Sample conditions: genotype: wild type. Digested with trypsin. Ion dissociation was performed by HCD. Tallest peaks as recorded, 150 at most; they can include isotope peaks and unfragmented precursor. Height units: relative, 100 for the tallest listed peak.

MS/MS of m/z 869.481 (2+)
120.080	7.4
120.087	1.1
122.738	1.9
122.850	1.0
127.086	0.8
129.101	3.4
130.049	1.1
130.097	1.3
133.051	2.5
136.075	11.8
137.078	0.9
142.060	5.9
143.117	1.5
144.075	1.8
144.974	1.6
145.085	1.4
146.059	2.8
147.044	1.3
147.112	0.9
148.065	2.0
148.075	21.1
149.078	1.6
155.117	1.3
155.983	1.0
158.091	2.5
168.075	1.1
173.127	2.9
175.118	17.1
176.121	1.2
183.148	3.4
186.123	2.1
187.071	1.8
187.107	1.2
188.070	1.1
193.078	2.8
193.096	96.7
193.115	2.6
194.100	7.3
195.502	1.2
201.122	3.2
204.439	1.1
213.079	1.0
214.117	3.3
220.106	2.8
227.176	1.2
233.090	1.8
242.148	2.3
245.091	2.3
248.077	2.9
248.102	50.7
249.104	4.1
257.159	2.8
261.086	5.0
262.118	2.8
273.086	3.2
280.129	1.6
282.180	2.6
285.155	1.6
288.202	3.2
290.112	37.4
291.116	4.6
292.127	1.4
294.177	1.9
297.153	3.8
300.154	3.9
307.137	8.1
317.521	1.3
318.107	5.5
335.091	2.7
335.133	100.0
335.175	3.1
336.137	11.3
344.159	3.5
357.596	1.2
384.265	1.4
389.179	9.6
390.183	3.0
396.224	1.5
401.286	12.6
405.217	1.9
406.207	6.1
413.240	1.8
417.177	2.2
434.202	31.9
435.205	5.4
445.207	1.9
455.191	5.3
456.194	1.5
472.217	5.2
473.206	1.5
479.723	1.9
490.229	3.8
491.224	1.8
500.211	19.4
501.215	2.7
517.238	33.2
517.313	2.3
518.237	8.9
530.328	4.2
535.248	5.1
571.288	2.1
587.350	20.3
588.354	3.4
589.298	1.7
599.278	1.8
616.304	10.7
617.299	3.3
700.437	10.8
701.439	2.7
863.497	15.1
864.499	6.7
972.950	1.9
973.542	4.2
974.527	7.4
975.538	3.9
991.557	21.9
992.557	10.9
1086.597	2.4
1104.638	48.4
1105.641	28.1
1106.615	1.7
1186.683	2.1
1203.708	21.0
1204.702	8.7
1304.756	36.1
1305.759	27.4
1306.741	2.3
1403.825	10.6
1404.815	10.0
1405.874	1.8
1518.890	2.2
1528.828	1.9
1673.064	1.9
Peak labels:
* 136.075 = Y immonium
* 137.078 = Y immonium iso1
* 158.091 = y1-NH3
* 173.127 = internal-VT-CO
* 175.118 = y1
* 176.121 = y1 iso1
* 186.123 = internal-NV-CO
* 187.071 = internal-GE
* 193.096 = a1
* 194.100 = a1 iso1
* 201.122 = internal-VT
* 214.117 = internal-NV
* 227.176 = internal-LL
* 242.148 = internal-IQ
* 288.202 = y2
* 292.127 = internal-QY
* 300.154 = internal-IGE
* 307.137 = a2
* 318.107 = b2-NH3
* 335.133 = b2
* 336.137 = b2 iso1
* 401.286 = y3
* 406.207 = a3
* 413.240 = internal-IGEL
* 417.177 = b3-NH3
* 434.202 = b3
* 435.205 = b3 iso1
* 517.238 = b4-H2O
* 518.237 = b4-H2O iso1
* 530.328 = y4
* 535.248 = b4
* 587.350 = y5
* 588.354 = y5 iso1
* 616.304 = b5-H2O
* 700.437 = y6
* 701.439 = y6 iso1
* 863.497 = y7
* 864.499 = y7 iso1
* 973.542 = y8-H2O
* 974.527 = y8-NH3
* 975.538 = y8-NH3 iso1
* 991.557 = y8
* 992.557 = y8 iso1
* 1104.638 = y9
* 1105.641 = y9 iso1
* 1186.683 = y10-NH3
* 1203.708 = y10
* 1204.702 = y10 iso1
* 1304.756 = y11
* 1305.759 = y11 iso1
* 1403.825 = y12
Interpretation: [Carbamidomethyl]-YNVTVIQYIGELLR, 0.65